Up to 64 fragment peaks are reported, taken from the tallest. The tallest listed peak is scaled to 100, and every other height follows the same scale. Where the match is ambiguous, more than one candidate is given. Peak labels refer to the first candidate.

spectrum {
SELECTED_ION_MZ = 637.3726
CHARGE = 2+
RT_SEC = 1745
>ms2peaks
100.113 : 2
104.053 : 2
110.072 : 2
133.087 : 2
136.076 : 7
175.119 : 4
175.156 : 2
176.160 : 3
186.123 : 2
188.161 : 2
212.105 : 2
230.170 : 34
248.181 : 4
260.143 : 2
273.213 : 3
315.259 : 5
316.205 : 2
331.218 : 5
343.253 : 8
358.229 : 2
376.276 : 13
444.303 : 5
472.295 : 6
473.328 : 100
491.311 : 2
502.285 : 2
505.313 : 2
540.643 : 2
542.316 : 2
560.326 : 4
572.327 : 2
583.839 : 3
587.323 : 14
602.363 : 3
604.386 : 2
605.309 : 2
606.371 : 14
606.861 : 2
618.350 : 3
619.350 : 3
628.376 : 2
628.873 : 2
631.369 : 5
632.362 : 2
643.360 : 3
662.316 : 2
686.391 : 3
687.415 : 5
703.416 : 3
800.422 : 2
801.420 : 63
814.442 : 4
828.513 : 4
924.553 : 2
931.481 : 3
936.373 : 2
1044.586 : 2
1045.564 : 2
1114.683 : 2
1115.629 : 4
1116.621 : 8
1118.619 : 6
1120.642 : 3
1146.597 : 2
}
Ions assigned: {"y1 +K(tmt)": 376.276, "y2 +P": 473.328, "y4 +VD": 687.415, "y6 +ED": 931.481, "b1 +(tmt)-I": 343.253, "b2 +E": 472.295, "b3 +D": 587.323, "b4 +V": 686.391, "b5 +D": 801.420, "a1": 315.259, "a2": 444.303, "precursor-H2O++": 628.376, "whole tag": 230.170, "precursor-H2O++ M+1": 628.873}
Assignment: (tmt)-IEDVDPK(tmt) 98%
Monoisotopic mass: 1272.7331 Da
Error: -1.9 ppm
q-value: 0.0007
Precursor neutral mass: 1272.731 Da

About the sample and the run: Material from Mus musculus was analysed. Conditions of this sample: material: brain; tmt mix: wobbler and wild type; fraction: 5. Digestion protease: trypsin. Instrument: Q Exactive.